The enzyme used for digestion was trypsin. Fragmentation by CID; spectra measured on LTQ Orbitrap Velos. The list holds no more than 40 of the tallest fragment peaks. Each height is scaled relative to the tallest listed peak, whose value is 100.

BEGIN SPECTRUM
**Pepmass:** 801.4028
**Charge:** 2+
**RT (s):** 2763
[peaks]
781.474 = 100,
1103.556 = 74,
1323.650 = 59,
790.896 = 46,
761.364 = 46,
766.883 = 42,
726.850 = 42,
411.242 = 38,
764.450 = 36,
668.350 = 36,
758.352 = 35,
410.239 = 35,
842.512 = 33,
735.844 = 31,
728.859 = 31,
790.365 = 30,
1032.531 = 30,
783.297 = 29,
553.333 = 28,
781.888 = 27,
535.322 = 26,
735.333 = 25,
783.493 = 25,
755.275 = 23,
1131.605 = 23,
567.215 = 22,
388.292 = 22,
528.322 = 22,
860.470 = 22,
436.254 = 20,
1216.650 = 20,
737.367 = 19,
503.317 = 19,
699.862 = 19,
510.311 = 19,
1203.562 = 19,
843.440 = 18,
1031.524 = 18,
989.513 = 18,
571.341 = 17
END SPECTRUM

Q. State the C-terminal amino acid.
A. Lysine (K).

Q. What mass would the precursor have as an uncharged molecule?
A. Multiplying (m/z − 1.00728) by 2 gives a neutral mass of 1600.791 Da.

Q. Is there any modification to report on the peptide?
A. The answer is no.

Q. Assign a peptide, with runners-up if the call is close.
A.
1. AGQEINEEEVDKIK [almost certain]

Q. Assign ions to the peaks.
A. 388.29 -> y3 | 503.32 -> y4 | 860.47 -> y7 | 989.51 -> y8 | 1103.56 -> y9 | 1216.65 -> y10 | 737.37 -> y12 2+ | 843.44 -> y7-NH3 | 728.86 -> y12-NH3 2+

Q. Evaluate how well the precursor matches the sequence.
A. The expected m/z is 801.4045, making the error -2.1 ppm.

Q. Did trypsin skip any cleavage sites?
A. Missed sites: 1, after K12.

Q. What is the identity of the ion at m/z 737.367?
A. m/z 737.367: y12 2+, the last 12 residues (QEINEEEVDKIK), charge 2+.